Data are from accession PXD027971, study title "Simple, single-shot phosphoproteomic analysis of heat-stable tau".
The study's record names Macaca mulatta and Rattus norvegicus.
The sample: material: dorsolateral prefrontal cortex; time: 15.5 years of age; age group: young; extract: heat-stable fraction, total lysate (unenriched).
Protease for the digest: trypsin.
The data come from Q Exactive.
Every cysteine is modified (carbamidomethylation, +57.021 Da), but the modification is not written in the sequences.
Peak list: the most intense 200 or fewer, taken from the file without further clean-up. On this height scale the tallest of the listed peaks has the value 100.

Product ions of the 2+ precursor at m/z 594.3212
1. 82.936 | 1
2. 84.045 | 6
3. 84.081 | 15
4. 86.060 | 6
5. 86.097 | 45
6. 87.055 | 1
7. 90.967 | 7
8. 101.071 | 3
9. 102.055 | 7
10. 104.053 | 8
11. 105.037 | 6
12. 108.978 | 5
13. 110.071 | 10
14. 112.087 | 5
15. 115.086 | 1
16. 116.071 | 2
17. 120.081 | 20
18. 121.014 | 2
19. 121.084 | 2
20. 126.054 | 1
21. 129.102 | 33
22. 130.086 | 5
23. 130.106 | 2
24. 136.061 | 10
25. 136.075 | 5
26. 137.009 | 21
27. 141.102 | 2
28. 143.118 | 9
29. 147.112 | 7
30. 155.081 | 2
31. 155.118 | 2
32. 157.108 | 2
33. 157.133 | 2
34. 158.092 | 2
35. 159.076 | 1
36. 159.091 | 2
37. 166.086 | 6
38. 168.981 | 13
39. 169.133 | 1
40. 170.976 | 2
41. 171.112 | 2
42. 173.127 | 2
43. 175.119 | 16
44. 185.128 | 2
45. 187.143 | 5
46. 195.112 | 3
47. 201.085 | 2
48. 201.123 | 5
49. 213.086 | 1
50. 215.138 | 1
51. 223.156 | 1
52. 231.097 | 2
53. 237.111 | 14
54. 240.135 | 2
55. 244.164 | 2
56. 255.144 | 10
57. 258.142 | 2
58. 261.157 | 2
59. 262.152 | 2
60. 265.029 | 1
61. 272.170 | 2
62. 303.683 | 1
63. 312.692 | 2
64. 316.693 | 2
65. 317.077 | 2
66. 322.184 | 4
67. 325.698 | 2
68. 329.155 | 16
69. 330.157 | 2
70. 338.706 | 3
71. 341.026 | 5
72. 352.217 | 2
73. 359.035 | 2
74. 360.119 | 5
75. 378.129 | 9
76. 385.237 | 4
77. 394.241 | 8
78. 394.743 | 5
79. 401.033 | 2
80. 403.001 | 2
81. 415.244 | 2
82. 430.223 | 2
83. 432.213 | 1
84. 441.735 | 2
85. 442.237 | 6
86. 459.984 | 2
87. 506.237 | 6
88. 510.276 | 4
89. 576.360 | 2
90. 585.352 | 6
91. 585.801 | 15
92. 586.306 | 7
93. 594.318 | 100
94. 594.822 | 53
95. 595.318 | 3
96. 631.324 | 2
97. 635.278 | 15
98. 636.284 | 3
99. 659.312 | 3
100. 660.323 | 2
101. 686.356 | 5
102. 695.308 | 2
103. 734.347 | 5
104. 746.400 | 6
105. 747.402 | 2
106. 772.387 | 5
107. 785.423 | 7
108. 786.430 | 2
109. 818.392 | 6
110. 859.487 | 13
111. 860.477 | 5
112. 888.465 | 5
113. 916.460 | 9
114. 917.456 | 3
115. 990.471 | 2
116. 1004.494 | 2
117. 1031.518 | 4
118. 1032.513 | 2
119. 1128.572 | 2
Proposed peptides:
1. RGDLPFVMPR, probability 99%
Modified residues: none
Chemical formula: C53H86N16O13S
Share of listed intensity explained: 49%
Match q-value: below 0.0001
Precursor neutral mass: 1186.628 Da
Order not shown by the fragments: G2-D3, P5-F6
Interpreted peaks:
m/z 86.097: imm(L/I)
m/z 104.053: imm(M)
m/z 112.087: imm(R-NH3)
m/z 120.081: imm(F)
m/z 121.084: imm(F) isotope
m/z 157.108: y1-H2O
m/z 158.092: y1-NH3
m/z 175.119: y1
m/z 255.144: y2-NH3
m/z 272.170: y2
m/z 329.155: b3
m/z 330.157: b3 isotope
m/z 442.237: b4
m/z 585.801: precursor-NH3(2+)
m/z 586.306: precursor-NH3(2+) isotope
m/z 594.318: precursor(2+)
m/z 594.822: precursor(2+) isotope
m/z 595.318: precursor(2+) 2nd isotope
m/z 686.356: b6
m/z 746.400: y6
m/z 747.402: y6 isotope
m/z 785.423: b7
m/z 786.430: b7 isotope
m/z 859.487: y7
m/z 888.465: a8
m/z 916.460: b8
m/z 917.456: b8 isotope
m/z 1031.518: y9
m/z 1032.513: y9 isotope